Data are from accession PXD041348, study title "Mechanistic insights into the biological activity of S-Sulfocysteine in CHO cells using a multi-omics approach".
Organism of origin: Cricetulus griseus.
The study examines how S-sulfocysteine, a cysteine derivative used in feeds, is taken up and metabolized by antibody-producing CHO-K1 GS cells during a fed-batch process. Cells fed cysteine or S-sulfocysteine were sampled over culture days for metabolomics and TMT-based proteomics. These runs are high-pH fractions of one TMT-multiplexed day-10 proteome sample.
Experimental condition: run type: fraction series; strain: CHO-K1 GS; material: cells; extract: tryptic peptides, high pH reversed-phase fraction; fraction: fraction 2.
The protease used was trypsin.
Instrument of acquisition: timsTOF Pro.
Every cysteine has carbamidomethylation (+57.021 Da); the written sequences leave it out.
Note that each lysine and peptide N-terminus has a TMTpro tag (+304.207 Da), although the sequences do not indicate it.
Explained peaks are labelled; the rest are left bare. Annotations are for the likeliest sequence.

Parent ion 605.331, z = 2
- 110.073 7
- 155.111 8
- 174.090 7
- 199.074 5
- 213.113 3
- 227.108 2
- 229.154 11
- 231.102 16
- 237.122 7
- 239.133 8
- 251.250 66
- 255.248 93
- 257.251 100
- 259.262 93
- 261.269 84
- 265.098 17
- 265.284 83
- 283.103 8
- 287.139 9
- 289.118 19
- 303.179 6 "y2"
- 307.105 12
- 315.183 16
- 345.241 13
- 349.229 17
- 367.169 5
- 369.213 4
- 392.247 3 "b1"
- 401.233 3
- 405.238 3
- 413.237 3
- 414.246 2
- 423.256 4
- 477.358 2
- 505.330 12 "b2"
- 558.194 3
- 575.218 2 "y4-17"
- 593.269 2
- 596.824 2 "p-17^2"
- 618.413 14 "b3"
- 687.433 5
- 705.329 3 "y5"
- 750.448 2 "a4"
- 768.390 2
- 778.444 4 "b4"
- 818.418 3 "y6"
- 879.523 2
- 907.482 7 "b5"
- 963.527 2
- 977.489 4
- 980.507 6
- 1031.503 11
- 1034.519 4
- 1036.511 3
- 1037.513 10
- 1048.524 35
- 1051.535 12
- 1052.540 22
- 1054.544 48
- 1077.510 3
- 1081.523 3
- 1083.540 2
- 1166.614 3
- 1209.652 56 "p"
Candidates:
  SLLCEQR - 90%
Elemental formula: C44[13C]7H89N13[15N]2O16S
Theoretical neutral mass: 1208.6508 Da
Bonds covered: 5 of 6
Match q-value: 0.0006
Neutral mass: 1208.647 Da
Residues whose order the peaks leave open: Q6-R7